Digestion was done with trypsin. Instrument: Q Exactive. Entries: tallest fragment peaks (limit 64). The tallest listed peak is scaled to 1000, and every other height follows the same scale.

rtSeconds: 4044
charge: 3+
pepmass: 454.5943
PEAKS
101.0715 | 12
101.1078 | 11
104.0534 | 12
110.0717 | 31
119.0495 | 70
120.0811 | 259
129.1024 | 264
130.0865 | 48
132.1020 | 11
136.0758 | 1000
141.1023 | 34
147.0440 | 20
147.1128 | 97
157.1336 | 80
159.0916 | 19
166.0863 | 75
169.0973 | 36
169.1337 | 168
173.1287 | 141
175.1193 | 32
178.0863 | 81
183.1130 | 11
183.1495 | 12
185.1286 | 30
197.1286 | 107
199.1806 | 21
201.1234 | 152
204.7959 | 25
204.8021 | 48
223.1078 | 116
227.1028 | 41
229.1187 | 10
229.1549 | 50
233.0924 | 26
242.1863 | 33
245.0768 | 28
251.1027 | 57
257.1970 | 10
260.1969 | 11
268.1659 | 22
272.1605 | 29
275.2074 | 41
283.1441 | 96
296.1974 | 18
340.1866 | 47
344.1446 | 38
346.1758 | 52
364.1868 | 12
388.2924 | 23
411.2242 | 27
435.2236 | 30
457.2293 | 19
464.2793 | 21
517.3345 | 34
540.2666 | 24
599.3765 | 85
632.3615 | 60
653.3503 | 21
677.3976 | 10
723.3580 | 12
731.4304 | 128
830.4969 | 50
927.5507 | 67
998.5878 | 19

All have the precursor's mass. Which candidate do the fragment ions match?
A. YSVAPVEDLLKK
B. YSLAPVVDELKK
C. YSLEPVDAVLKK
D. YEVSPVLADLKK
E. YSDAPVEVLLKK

Select B (YSLAPVVDELKK).

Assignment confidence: very high
Interpreted peaks:
| m/z | ion |
|---|---|
| 147.11 | y1 +K |
| 275.21 | y2 +K |
| 388.29 | y3 +L |
| 517.33 | y4 +E |
| 632.36 | y5 +D |
| 731.43 | y6 +V |
| 830.50 | y7 +V |
| 927.55 | y8 +P |
| 464.28 | y8^2 |
| 998.59 | y9 +A |
| 251.10 | b2 +YS |
| 364.19 | b3 +L |
| 435.22 | b4 +A |
| 129.10 | y1-18 |
| 130.09 | y1-17 |
| 257.20 | y2-18 |
| 233.09 | b2-18 |
| 346.18 | b3-18 |
| 223.11 | a2 |
| 141.10 | int(AP-28) |
| 157.13 | int(LA-28) |
| 169.10 | int(AP) |
| 169.13 | int(PV-28) |
| 173.13 | int(SL-28) |
| 183.11 | int(SL-18) |
| 185.13 | int(LA) |
| 197.13 | int(PV) |
| 201.12 | int(SL) |
| 242.19 | int(LK) |
| 245.08 | int(DE) |
| 268.17 | int(APV) |
| 272.16 | int(SLA) |
| 296.20 | int(PVV) |
| 344.14 | int(VDE) |
| 411.22 | int(PVVD) |
| 457.23 | int(VDEL) |
| 540.27 | int(PVVDE) |
| 653.35 | int(PVVDEL) |
| 101.11 | imm(K) |
| 136.08 | imm(Y) |